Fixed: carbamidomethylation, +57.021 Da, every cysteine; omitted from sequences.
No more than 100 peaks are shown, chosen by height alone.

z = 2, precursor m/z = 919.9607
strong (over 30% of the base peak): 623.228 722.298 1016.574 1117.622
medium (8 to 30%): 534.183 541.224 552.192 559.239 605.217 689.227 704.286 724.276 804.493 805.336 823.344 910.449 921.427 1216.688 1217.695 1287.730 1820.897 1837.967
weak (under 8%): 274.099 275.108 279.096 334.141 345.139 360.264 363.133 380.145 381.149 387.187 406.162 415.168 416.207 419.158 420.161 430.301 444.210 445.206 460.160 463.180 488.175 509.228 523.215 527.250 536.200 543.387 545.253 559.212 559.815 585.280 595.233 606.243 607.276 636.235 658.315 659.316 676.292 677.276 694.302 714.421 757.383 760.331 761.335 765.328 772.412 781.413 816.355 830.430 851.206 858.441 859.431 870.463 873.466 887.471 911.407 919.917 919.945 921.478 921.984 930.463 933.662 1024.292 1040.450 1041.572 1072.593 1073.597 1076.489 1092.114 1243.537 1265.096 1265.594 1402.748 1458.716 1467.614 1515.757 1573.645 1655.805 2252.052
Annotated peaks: 279.10 is b2, 345.14 is internal-TGDA, 380.15 is b3, 387.19 is internal-DAVT, 419.16 is b4-H2O, 430.30 is y4, 534.18 is b5-H2O, 543.39 is y5, 552.19 is b5, 595.23 is a6, 605.22 is b6-H2O, 623.23 is b6, 658.32 is internal-PDNFLA, 659.32 is internal-PDNFLA M+1, 694.30 is a7, 704.29 is b7-H2O, 722.30 is b7, 772.41 is y15-NH3++, 804.49 is y7, 805.34 is b8-H2O, 823.34 is b8, 1016.57 is y9, 1117.62 is y10, 1216.69 is y11, 1217.70 is y11 M+1, 1287.73 is y12, 1402.75 is y13
Proposed sequence: DYTGDAVTPDNFLAVLK 99%
Calculated monoisotopic mass: 1837.9098 Da
Precursor mass error: -1.6 ppm
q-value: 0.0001
Measured neutral mass: 1837.907 Da

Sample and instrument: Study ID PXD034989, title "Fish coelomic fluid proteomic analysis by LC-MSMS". Peptides were produced with trypsin as the protease. What were the spectra measured on? timsTOF Pro.